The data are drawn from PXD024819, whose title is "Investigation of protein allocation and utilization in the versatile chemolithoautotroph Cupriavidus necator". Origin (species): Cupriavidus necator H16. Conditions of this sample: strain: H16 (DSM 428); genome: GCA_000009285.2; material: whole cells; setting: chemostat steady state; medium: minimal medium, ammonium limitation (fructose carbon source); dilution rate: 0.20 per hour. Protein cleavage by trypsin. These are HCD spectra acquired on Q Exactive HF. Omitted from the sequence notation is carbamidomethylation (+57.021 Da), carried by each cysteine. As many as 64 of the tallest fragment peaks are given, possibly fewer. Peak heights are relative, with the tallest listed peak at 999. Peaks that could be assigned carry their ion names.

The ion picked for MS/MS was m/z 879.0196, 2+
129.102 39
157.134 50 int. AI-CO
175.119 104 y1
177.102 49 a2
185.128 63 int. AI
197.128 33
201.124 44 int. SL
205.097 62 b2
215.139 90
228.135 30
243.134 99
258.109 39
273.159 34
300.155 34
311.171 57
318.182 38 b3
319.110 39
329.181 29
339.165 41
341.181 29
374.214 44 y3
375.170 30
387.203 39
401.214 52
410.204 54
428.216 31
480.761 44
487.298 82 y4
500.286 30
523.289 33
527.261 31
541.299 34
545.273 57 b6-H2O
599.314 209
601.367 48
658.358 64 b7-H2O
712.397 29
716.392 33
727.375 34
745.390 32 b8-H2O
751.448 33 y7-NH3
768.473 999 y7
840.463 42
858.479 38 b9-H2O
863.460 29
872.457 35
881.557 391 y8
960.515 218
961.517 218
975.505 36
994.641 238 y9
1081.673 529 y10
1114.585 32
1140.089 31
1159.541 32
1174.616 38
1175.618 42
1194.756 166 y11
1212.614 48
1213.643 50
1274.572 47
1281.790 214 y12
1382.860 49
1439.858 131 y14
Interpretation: GFIGTSLSLLPAILQAR (confidence 0.99)
Modified residues: none
Elemental formula: C81H137N21O22
Mass error: -0.0 ppm
Cleavages seen: 11 of 16
Source protein: Acetylornithine deacetylase (argE1, Q0KBN2)
Residues: 125-141
Taxon: Cupriavidus necator
Observed mass: 1756.025 Da
Residues the ladder does not order: G1-F2, G4-T5, P11-I13, Q15-A16